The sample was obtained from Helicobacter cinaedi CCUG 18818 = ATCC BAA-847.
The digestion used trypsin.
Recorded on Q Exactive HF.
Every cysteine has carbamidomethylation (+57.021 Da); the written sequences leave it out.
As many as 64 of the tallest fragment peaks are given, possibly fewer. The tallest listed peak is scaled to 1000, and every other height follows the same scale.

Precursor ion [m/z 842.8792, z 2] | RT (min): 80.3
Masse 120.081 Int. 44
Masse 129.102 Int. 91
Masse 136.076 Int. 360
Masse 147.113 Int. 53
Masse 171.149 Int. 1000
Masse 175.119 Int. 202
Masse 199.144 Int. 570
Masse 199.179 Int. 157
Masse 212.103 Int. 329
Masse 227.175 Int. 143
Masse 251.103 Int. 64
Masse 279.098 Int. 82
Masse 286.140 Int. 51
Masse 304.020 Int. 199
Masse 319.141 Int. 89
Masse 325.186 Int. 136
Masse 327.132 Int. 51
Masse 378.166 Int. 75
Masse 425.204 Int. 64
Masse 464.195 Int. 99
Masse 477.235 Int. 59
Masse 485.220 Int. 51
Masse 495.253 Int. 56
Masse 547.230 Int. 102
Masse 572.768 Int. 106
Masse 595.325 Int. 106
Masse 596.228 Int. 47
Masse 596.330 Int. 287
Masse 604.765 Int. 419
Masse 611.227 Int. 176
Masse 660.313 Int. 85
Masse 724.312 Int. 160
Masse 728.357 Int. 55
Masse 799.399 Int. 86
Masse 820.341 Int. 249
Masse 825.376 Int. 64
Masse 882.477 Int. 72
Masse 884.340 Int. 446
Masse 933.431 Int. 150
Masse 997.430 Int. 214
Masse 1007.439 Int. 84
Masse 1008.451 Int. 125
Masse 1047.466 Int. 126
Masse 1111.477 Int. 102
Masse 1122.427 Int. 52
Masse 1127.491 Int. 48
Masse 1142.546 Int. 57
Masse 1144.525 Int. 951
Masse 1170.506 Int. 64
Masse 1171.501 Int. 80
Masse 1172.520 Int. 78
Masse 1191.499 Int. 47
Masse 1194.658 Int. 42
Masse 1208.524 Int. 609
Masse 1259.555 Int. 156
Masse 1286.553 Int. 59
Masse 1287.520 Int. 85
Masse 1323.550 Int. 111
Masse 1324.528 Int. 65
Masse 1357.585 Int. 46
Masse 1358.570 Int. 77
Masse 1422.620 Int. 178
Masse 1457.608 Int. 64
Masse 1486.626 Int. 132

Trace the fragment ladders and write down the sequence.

The precursor's neutral mass is 1683.744 Da, given m/z 842.8792 and charge 2+.

The y series is read from the C-terminus and starts from water plus a proton (19.018):
y1 175.119: +156.101 = R
y3 464.195: +289.076 = a gap consistent with C(+57.02) + E
y4 611.227: +147.032 = M(+15.99)
y5 724.312: +113.085 = L/I
y6 884.340: +160.028 = C(+57.02)
y7 997.430: +113.090 = L/I
y8 1111.477: +114.047 = N
y9 1208.524: +97.047 = P
y10 1323.550: +115.026 = D
y11 1486.626: +163.076 = Y
Taking the last y ion from MH+ leaves 198.13 = a mass that would fit V + V

b-ion series, N-terminus onward, starting at 1.007 (a proton):
b2 199.144: +198.137 = a mass that would fit V + V
b4 477.235: +278.091 = a gap consistent with D + Y, or F + M, or M + M(+15.99)

Result: [198.137]YDPNLCLM[+15.9949][289.076]R, incomplete where a mass is shown. L = Leu or Ile.

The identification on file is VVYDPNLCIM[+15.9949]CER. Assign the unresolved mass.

Gap 198.137 -> VV (198.137)
Gap 289.076 -> C[+57.0215]E (289.073)
Whole peptide: calculated 1683.742 Da, measured 1683.744.

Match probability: 99%
Identified fragments: 136.076 immonium Y, 171.149 a2, 175.119 y1, 199.144 b2, 212.103 int. PN, 251.103 int. YD-CO, 279.098 int. YD, 325.186 int. PNL, 327.132 int. DPN, 378.166 int. VYD, 464.195 y3, 477.235 b4, 485.220 int. PNLC, 547.230 y8-H2O^2, 572.768 y9-CH4SO^2, 604.765 y9^2, 611.227 y4, 660.313 y5-CH4SO, 724.312 y5, 820.341 y6-CH4SO, 884.340 y6, 933.431 y7-CH4SO, 997.430 y7, 1047.466 y8-CH4SO, 1111.477 y8, 1144.525 y9-CH4SO, 1191.499 y9-NH3, 1208.524 y9, 1259.555 y10-CH4SO, 1323.550 y10, 1422.620 y11-CH4SO, 1486.626 y11